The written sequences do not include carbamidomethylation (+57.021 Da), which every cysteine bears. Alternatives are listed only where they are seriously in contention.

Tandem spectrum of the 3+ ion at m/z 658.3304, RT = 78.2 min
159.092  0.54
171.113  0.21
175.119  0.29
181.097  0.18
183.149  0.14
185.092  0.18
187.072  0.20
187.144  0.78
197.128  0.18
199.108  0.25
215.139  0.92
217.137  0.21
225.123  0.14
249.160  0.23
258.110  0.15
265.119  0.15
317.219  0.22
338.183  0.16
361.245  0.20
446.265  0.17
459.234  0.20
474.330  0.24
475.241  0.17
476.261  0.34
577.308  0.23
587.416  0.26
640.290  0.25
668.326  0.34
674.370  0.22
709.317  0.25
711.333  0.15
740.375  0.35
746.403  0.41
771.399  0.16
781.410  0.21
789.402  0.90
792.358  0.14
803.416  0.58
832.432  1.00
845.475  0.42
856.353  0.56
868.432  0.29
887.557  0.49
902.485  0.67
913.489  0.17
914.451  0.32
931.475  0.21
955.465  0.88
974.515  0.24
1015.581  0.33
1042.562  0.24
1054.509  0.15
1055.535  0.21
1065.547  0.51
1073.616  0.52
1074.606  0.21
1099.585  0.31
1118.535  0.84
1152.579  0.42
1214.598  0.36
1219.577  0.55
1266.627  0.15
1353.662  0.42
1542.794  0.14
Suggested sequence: TLLYESNSYISNLHYR
Match confidence: confident
Mass error: +0.2 ppm
Backbone bonds with an ion: 10 of 15
From protein: PLAT domain-containing protein (g.17164, A0A1B6EYU3)
Observed mass: 1971.969 Da
Stretches of unproven order: T1-L2, L3-E5, S11-L13
Annotated peaks: b2 215.139, y6 789.402, a2 187.144, y7 902.485, y8 1065.547, y11 1353.662, y9 1152.579, y11-H2O²⁺ 668.326, y1 175.119, b2-H2O 197.128, y3 475.241, y2 338.183, y10 1266.627
Another precursor seems to contribute: LDVHEDM[Oxidation]WQEEVEGLK, 3+, precursor 658.31. Ions: y3 317.219, y4 446.265, y6 674.370, b6 709.317, y7 803.416, b7 856.353, y8 931.475

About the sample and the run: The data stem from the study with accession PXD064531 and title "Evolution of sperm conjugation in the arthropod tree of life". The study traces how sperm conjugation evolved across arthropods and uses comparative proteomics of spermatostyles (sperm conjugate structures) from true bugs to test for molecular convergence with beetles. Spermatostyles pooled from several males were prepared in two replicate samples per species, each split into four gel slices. Sample conditions: organism: Cuerna striata; material: spermatostyles (pooled from several males); extract: SDS-PAGE gel slice, in-gel tryptic digest; fraction: gel slice 2. Digestion of the proteins employed trypsin. Acquired on Orbitrap Fusion Lumos.